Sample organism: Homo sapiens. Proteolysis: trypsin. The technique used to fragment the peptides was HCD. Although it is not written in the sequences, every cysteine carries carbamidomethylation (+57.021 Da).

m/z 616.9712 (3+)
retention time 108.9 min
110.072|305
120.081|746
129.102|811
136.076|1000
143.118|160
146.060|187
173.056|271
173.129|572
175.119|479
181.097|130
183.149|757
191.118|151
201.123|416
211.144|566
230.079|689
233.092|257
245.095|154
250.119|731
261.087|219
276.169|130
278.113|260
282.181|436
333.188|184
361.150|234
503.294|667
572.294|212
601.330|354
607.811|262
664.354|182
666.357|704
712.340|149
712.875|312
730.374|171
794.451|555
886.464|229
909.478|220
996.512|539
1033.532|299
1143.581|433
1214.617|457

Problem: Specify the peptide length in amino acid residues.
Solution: It has 16 residues.

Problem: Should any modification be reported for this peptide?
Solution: Yes, this peptide has oxidation on M3.

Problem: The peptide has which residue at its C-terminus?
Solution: Arginine, written R.

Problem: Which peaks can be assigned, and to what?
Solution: 175.119: y1+ +R; 276.169: y2+ +T; 333.188: y3+ +G; 503.294: y5+ +GL; 666.357: y6+ +Y; 794.451: y7+ +K; 909.478: y8+ +D; 996.512: y9+ +S; 1143.581: y10+ +F; 572.294: y10++; 1214.617: y11+ +A; 607.811: y11++; 664.354: y12++ +L; 712.875: y13++ +P; 278.113: b2+ +NY; 261.087: b2-NH3+; 361.150: b3-CH4SO+; 250.119: a2+; 183.149: int(PL-CO); 211.144: int(PL); 245.095: int(M[+15.9949]P); 282.181: int(PLA); 120.081: immonium F; 136.076: immonium Y

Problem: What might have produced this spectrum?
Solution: NYM[+15.9949]PLAFSDKYGLGTR - 99%